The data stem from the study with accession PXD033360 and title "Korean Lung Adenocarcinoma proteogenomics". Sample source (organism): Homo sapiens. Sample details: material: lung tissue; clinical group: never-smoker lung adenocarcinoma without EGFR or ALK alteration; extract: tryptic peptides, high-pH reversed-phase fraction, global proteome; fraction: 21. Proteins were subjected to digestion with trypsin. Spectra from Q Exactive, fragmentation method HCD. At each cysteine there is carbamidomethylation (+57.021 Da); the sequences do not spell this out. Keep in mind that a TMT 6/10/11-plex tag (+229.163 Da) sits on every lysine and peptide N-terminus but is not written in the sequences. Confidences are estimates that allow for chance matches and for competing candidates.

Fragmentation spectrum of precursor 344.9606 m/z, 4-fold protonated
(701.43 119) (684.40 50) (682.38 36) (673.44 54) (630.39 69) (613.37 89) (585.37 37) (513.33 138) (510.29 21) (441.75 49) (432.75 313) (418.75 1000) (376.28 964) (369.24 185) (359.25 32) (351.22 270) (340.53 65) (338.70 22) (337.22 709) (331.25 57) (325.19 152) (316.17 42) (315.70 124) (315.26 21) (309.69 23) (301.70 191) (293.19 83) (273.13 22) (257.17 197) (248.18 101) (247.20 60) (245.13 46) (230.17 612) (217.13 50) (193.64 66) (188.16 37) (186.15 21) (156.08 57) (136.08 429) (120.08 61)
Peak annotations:
- Imm-F, 120.08
- Imm-Y, 136.08
- b1^2, 193.64
- internal PF-CO, 217.13
- intact tag, 230.17
- internal PF, 245.13
- y2^2, 257.17
- b3^2, 315.70
- internal PFA, 316.17
- y3^2, 338.70
- b4^2, 351.22
- y1-NH3, 359.25
- y1, 376.28
- b5^2, 432.75
- y2, 513.33
- b3-NH3, 613.37
- b3, 630.39
- a4, 673.44
- b4-NH3, 684.40
- b4, 701.43
Peptide call: RPFAYHK (99%)
Mods: only the fixed ones | Calculated monoisotopic mass: 1375.8130 Da | Explained intensity: 56% | Bond coverage: 5 of 6 | Protein: Nuclear pore complex protein Nup214 (NUP214, P35658) | Position in protein: 137-143 | Observed mass: 1375.813 Da